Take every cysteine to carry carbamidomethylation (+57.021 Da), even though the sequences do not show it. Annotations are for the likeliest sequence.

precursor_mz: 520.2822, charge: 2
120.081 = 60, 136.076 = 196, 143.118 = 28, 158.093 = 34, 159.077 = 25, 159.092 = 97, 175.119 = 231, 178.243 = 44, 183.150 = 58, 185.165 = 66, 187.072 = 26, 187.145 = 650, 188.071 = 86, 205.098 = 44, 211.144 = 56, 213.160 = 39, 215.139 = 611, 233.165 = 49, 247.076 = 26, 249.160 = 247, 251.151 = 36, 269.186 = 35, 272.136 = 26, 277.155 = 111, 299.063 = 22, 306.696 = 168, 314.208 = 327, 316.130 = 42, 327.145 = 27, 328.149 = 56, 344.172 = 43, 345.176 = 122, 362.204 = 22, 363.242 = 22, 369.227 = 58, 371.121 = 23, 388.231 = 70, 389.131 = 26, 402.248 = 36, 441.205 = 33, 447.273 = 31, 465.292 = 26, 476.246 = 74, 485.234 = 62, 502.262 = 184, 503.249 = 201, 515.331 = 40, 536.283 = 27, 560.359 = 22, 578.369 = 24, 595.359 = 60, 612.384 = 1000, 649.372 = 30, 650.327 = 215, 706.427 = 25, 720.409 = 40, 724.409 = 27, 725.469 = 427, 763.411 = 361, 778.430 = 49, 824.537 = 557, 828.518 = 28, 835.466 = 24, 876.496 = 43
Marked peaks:
ion	m/z
y_1 +R	175.119
y_3 +VN	388.231
y_5 +FD	650.327
y_6 +L	763.411
y_7 +L	876.496
b_2 +YL	277.155
y_1-NH3	158.093
y_2-NH3	272.136
a_2	249.160
imm. F	120.081
imm. Y	136.076
Sequence: YLLFDVNR
Probability correct: 99%
Explained intensity: 21%
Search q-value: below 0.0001
Measured neutral mass: 1038.550 Da
Stretches of unproven order: F4-D5, V6-N7
Probable co-eluting peptide: TLVLPLINR (2+, m/z 519.84): b_2 215.139, b_3 314.208, y_3 402.248, y_4 515.331, y_5 612.384, y_6 725.469, y_7 824.537

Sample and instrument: Sample organism: Moorella thermoacetica ATCC 39073. Experimental condition: strain: ATCC 39073. The proteins were cleaved with trypsin. The instrument in this experiment was Orbitrap Fusion Lumos; ions were fragmented by HCD.